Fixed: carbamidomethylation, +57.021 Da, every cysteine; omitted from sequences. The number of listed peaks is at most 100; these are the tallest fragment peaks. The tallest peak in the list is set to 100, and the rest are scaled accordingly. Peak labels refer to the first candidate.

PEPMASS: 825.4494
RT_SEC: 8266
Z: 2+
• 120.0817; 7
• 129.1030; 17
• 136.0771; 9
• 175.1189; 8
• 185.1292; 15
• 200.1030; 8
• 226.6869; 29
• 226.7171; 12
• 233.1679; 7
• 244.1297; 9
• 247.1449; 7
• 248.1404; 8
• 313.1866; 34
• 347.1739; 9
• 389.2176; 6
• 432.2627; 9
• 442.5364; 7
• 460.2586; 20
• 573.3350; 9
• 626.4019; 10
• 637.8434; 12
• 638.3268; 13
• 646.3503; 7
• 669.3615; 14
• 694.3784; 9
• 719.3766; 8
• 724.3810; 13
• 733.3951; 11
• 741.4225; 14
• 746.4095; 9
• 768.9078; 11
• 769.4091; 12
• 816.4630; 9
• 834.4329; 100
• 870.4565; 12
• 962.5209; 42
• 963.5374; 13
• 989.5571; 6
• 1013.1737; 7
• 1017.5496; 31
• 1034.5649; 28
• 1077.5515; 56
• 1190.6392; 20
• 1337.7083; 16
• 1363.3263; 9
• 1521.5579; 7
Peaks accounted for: 834.4329 = y7+; 1077.5515 = y9+; 962.5209 = y8+; 313.1866 = b3+; 1190.6392 = y10+; 460.2586 = b4+; 1337.7083 = y11+; 185.1292 = b2+; 669.3615 = y11++; 724.3810 = y12-H2O++; 769.4091 = y13++ M+1; 768.9078 = y13++; 733.3951 = y12++; 816.4630 = b7+; 244.1297 = int(DK); 573.3350 = b5+; 347.1739 = int(AQF); 432.2627 = a4+; 175.1189 = y1+; 200.1030 = int(AQ); 120.0817 = imm F; 247.1449 = int(FV); 389.2176 = int(QFI)
Peptide call: LAQFIDKPVCFVGR (90%)
Modified residues: only the fixed ones
Theoretical neutral mass: 1648.8759 Da
Intensity explained: 61%
Protein match: Replication protein A 14 kDa subunit (RPA3, P35244)
Termini: one end was not made by the enzyme
Order not fixed by the main ion series: P8-G13

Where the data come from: The biological source of the sample is Homo sapiens. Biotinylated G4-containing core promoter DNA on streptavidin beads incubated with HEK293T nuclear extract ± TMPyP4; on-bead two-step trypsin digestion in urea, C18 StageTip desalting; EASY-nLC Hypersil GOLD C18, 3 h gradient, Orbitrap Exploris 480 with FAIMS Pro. The sample: strain: HEK293T; material: nuclear extract; extract: pull-down with biotinylated G4-containing core promoter DNA; treatment: vehicle (DMSO). Enzyme used for proteolysis: trypsin. Note that the data were acquired on Orbitrap Exploris 480 with HCD fragmentation.